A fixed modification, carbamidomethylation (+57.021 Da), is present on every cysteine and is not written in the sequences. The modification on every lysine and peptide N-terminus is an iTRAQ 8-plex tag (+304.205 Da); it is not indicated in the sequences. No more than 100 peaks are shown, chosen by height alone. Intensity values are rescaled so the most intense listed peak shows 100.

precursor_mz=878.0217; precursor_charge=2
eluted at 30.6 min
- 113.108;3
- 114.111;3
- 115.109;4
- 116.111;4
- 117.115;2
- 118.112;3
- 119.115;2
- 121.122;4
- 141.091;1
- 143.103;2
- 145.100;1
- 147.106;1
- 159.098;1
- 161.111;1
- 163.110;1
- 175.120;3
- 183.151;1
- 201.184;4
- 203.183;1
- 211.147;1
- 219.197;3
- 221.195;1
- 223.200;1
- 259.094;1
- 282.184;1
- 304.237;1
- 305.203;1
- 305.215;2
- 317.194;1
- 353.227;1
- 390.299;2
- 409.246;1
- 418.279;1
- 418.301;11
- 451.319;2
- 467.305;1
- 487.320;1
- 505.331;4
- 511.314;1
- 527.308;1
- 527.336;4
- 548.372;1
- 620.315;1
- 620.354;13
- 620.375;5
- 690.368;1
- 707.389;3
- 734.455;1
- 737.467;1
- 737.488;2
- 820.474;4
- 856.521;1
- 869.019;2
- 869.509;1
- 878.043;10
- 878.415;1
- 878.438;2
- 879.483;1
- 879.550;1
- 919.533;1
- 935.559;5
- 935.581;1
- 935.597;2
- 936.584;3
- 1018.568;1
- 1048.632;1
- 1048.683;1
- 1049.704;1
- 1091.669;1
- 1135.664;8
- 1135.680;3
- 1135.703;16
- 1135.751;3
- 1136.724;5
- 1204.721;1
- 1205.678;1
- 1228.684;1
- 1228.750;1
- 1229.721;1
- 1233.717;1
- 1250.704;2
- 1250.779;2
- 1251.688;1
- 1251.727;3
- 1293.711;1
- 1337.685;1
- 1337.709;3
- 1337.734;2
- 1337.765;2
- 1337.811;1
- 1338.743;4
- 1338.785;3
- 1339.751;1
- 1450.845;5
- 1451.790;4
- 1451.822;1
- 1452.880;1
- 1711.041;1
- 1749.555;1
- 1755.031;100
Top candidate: LSN[+0.9840]SLPTPIPIAAR
Chance of being right: 99%
Molecular formula: C72[13C]7H135N20[15N]O23; Intensity explained: 58%; Bond coverage: 9 of 13; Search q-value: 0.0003; Residues whose order the peaks leave open: P6-T7, P8-I9, P10-I11
Peak labels:
175.120,y1
317.194,y3
527.336,y5
737.467,y7
935.559,y9
1048.632,y10
1135.680,y11
1250.704,y12
1337.734,y13
418.301,b1
505.331,b2
620.354,b3
707.389,b4
820.474,b5
1018.568,b7
487.320,b2-H2O
690.368,b4-NH3
390.299,a1
869.019,prec-H2O²⁺
869.509,prec-NH3²⁺
1755.031,prec
282.184,int PIA
409.246,int LPTP
305.215,tag ion
113.108,reporter ion
114.111,reporter ion
115.109,reporter ion
116.111,reporter ion
117.115,reporter ion
118.112,reporter ion
119.115,reporter ion
121.122,reporter ion

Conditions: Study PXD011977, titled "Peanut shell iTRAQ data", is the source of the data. The origin of the sample is Arachis hypogaea. The proteins underwent trypsin digestion. What were the spectra measured on? TripleTOF 5600.